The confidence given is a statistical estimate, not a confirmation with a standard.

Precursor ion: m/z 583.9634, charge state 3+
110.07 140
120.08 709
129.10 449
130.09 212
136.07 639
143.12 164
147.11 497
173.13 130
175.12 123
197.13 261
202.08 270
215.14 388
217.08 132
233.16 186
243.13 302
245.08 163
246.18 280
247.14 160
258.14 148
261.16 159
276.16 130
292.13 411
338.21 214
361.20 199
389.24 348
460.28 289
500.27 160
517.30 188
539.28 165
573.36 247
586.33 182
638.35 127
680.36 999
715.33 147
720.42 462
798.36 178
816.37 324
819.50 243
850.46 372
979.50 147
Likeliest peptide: ELLSNVDEGIYQLEK (confidence 0.99)
Calculated monoisotopic mass: 1748.8832 Da
Precursor mass error: -8.5 ppm
Observed mass: 1748.868 Da
Annotated peaks: 129.10 y_1-18, 130.09 y_1-17, 136.07 Imm-Y, 147.11 y_1, 202.08 int SN, 215.14 a_2, 217.08 int DE-28, 243.13 b_2, 245.08 int DE, 258.14 y_2-18, 276.16 y_2, 292.13 int YQ, 338.21 b_3-18, 389.24 y_3, 500.27 y_4-17, 517.30 y_4, 539.28 b_5-18, 638.35 b_6-18, 680.36 y_5, 850.46 y_7, 979.50 y_8

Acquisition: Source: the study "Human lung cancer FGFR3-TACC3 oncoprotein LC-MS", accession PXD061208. The sample under study is from Homo sapiens. Experimental condition: strain: A549; material: cell lysate immunoprecipitate; extract: anti-FLAG immunoprecipitation. Proteins were proteolysed with trypsin. Spectra were acquired by HCD fragmentation; the instrument was Orbitrap Exploris 480.